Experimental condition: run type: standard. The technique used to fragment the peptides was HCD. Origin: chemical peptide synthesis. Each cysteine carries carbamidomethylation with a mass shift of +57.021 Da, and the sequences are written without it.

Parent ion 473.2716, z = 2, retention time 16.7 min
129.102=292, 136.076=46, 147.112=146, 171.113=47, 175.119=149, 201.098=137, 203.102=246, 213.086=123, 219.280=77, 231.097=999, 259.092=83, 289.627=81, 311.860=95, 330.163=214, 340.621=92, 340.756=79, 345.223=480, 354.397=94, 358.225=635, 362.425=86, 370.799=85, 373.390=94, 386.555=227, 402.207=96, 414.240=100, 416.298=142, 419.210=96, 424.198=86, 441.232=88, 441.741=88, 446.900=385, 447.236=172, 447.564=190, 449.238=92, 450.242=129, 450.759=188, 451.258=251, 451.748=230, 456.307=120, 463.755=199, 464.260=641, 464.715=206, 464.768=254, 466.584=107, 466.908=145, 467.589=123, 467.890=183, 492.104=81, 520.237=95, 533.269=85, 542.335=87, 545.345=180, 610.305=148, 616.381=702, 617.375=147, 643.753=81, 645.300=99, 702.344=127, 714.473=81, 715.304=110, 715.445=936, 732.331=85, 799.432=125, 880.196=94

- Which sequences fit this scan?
  * TEVAELRK 0.95

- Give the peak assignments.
  - 147.11: y1
- 416.30: y3
- 545.35: y4
- 616.38: y5
- 715.45: y6
- 358.23: y6(2+)
- 231.10: b2
- 330.16: b3
- 799.43: b7
- 129.10: y1-18
- 414.24: y7-17(2+)
- 213.09: b2-18
- 203.10: a2
- 464.26: precursor-18(2+)
- 171.11: int VA

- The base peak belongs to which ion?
  m/z 231.097 is assigned as b2, that is, the first 2 residues (TE), charge 1+.